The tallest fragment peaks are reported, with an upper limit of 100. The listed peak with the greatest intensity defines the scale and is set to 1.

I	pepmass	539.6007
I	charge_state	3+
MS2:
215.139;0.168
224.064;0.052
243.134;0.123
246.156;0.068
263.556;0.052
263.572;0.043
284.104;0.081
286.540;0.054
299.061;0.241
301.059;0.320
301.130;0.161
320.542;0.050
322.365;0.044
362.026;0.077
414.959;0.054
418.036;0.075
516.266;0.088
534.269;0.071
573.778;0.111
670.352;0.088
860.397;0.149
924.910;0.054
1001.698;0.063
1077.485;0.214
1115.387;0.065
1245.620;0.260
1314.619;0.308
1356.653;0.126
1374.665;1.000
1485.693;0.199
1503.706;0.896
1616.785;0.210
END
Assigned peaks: 246.156 (y2 +AR) | 516.266 (y8(2+)) | 573.778 (y9(2+) +D) | 1245.620 (y10 +V) | 1374.665 (y11 +E) | 1503.706 (y12 +E) | 243.134 (b2 +IE) | 1356.653 (y11-18) | 1485.693 (y12-18) | 215.139 (a2) | 1616.785 (precursor)
Best hit: IEEVDNKREEEAR, probability 99%
Modifications: none; Theoretical neutral mass: 1615.7802 Da; Precursor error: +0.1 ppm; Cleavages seen: 6 of 12; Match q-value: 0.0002; Protein match: GRIP domain-containing protein RUD3 (RUD3, Q12234); Location: 306-318; Neutral mass: 1615.780 Da

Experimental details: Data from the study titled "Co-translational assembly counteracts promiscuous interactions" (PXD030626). Sample from Saccharomyces cerevisiae. Conditions of this sample: material: affinity pull-down eluate. Peptides were produced with trypsin as the protease. The experiment used Orbitrap Fusion Lumos as its mass spectrometer. Processing: isotope clusters collapsed and converted to charge 1; other peaks left as measured.